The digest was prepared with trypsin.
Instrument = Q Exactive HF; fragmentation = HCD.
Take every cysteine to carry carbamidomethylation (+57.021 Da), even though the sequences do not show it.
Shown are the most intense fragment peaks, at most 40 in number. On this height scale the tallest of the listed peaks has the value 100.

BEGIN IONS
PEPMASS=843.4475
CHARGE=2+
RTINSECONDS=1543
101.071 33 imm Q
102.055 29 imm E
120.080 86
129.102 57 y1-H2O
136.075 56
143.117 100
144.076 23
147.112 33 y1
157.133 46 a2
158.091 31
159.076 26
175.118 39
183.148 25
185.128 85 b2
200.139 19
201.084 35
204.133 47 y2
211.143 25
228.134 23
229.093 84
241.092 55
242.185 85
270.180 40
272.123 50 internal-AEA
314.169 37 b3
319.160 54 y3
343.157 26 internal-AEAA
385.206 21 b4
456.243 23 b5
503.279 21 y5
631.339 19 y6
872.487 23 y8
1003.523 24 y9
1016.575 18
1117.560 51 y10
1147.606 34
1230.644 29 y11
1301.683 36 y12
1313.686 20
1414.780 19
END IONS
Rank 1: LAEAALNMLQQAIDGK
Conf.: 0.99
Mods: none
Monoisotopic mass: 1684.8818 Da
Mass error: -0.8 ppm
Explained intensity: 47%
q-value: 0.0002
Neutral mass: 1684.880 Da
Residues the ladder does not order: L1-A2, L9-Q10, A12-I13